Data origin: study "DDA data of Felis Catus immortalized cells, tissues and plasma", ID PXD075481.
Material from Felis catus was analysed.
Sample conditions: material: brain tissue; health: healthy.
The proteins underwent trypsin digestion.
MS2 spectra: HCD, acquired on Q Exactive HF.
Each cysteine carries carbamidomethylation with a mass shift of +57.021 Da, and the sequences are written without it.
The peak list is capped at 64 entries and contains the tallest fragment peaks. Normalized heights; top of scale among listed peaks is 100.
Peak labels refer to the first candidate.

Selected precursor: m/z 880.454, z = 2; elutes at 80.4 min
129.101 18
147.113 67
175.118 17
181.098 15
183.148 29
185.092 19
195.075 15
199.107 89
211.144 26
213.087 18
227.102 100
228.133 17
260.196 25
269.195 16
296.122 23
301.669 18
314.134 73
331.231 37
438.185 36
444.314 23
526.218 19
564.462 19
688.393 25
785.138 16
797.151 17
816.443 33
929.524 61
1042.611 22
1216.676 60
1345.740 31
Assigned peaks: y1-H2O+ = 129.101; y1+ = 147.113; int. SP = 185.092; int. PE-CO = 199.107; b2-H2O+ = 213.087; int. PE = 227.102; y2+ = 260.196; int. SPE-H2O = 296.122; int. SPE = 314.134; y3+ = 331.231; y4+ = 444.314; b5-H2O+ = 526.218; y6+ = 688.393; y7+ = 816.443; y8+ = 929.524; y9+ = 1042.611; y11+ = 1216.676; y12+ = 1345.740
Proposed peptides:
1. ETSPESSLIQDEIAIK (confidence 0.99)
Theoretical neutral mass: 1758.8887 Da
Matched intensity: 75%
Bond coverage: 10 of 15
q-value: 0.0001
Protein's organism: Felis catus
Precursor neutral mass: 1758.893 Da
Stretches of unproven order: E1-P4, D11-E12